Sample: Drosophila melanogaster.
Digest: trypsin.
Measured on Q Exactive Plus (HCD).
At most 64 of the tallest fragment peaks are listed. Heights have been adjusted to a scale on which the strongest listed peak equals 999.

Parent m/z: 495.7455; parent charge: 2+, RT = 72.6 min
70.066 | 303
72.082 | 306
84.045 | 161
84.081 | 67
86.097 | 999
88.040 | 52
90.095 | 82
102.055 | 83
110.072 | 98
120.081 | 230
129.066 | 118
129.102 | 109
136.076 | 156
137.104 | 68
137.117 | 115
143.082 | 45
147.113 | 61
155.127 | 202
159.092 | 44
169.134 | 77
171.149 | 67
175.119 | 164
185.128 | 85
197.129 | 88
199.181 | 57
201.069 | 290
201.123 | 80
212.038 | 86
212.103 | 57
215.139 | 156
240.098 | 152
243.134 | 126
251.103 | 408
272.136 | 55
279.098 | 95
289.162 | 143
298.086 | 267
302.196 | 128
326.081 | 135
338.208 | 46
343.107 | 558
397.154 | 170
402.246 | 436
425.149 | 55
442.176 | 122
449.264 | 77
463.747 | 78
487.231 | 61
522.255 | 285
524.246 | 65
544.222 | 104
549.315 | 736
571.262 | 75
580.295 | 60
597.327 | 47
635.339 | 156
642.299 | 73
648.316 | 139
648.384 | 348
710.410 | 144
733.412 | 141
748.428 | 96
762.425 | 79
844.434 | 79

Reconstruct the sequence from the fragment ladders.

At charge 2+, a precursor m/z of 495.7455 gives a neutral mass of 989.476 Da.

We read the y series from the C-terminus, starting from water plus a proton (19.018):
y1 175.119: +156.101 = R
y2 289.162: +114.043 = N
y3 402.246: +113.084 = L/I
y4 549.315: +147.069 = F
y5 648.384: +99.069 = V
y6 762.425: +114.041 = N
From the last y ion to the intact peptide (MH+): 228.06 = C(+125.05)

b-ion series, N-terminus onward, starting at 1.007 (a proton):
b2 343.107: +342.100 = a gap consistent with C(+125.05) + N
b3 442.176: +99.069 = V

C[+125.0477]NVFINR is the matched peptide, and its calculated mass is 989.475 Da. Caveat: nothing in these steps tells L from I.

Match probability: 99%
Identified fragments: 72.08 immonium V, 86.10 immonium L/I, 120.08 immonium F, 175.12 y1, 201.07 a1, 272.14 y2-NH3, 289.16 y2, 326.08 b2-NH3, 343.11 b2, 402.25 y3, 425.15 b3-NH3, 442.18 b3, 487.23 parent-NH3++, 549.32 y4, 648.38 y5, 762.43 y6
Another precursor seems to contribute: HAYAAGAPVYFYR, 3+, precursor 495.92. Ions: 571.26 b6, 642.30 b7, 648.32 y4, 844.43 y6